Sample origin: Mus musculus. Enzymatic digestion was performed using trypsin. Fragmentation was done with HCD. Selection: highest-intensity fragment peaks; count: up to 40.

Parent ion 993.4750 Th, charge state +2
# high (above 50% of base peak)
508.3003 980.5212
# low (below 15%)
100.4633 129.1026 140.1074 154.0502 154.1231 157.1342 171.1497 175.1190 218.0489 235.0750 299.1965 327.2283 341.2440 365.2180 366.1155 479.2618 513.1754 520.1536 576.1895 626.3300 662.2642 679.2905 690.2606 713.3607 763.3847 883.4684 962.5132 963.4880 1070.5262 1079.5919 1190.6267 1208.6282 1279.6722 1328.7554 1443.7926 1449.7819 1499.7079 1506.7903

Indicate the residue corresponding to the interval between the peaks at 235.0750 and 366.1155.
The residue mass of methionine (M) is 131.0405, which matches the gap of 131.0405.

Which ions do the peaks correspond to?
y3 +FAK	365.2180
y4 +N	479.2618
y5 +F	626.3300
y6 +S	713.3607
y8 +GL	883.4684
y9 +P	980.5212
y10 +V	1079.5919
y11 +E	1208.6282
y12 +A	1279.6722
y14 +GL	1449.7819
y15 +G	1506.7903
b2 +SM[Oxidation]	235.0750
b3 +M	366.1155
y1-H2O	129.1026
y9-H2O	962.5132
y9-NH3	963.4880
y11-H2O	1190.6267
b5-NH3	520.1536
b6-H2O	576.1895
b7-NH3	690.2606

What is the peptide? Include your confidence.
SM[Oxidation]MNGGLAEVPGLSFNFAK
P(correct): 98%

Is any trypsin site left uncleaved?
None were missed.